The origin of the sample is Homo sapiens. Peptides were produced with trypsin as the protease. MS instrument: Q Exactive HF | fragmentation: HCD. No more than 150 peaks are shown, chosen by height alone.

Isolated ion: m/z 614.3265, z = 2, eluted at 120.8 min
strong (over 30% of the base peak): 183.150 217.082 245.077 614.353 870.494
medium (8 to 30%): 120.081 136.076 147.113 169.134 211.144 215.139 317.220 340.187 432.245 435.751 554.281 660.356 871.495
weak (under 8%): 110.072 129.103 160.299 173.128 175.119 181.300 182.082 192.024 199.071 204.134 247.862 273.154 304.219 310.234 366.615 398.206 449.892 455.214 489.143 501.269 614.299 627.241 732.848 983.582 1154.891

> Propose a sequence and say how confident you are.
  DELPIEVDLGK (99%)

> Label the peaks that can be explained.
[(129.103, "y1-H2O"), (147.113, "y1"), (183.150, "internal-LP-CO"), (204.134, "y2"), (211.144, "internal-LP"), (217.082, "a2"), (245.077, "b2"), (317.220, "y3"), (340.187, "internal-ELP"), (432.245, "y4"), (435.751, "y8^2"), (455.214, "b4"), (554.281, "internal-PIEVD"), (660.356, "y6"), (870.494, "y8"), (871.495, "y8 iso1"), (983.582, "y9")]

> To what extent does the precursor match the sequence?
theoretical_mz=614.3270; error=-0.8 ppm.